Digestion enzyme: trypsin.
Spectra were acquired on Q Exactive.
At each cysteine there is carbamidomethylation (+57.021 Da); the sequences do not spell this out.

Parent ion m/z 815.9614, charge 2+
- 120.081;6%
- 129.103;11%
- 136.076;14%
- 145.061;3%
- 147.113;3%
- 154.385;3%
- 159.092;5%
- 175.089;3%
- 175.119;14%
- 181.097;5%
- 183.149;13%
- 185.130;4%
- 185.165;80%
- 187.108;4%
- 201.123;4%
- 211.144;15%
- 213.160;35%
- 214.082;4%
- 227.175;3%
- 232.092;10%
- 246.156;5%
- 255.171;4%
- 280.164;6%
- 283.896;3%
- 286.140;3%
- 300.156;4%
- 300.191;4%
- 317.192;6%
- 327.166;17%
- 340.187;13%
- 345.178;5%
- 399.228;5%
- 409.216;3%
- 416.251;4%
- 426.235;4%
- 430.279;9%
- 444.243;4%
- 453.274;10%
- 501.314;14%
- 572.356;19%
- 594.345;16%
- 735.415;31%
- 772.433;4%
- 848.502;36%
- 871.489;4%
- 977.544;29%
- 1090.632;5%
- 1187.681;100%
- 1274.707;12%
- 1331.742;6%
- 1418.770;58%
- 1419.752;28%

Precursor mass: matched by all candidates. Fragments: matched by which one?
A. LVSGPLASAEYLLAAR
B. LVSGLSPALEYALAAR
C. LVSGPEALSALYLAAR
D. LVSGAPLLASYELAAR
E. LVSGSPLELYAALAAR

Pick E, LVSGSPLELYAALAAR.

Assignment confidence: 0.99
Identified fragments:
- immonium Y, 136.076
- int(SG), 145.061
- y1+, 175.119
- int(PL-CO), 183.149
- int(AL), 185.130
- a2+, 185.165
- int(VS), 187.108
- int(PL), 211.144
- b2+, 213.160
- int(SGS-H2O), 214.082
- int(SGS), 232.092
- y2+, 246.156
- b3+, 300.191
- y3+, 317.192
- int(PLE), 340.187
- a5+, 416.251
- b5-H2O+, 426.235
- y4+, 430.279
- b5+, 444.243
- int(PLEL), 453.274
- y5+, 501.314
- y6+, 572.356
- y11++, 594.345
- y7+, 735.415
- y8+, 848.502
- y9+, 977.544
- y10+, 1090.632
- y11+, 1187.681
- y12+, 1274.707
- y13+, 1331.742
- y14+, 1418.770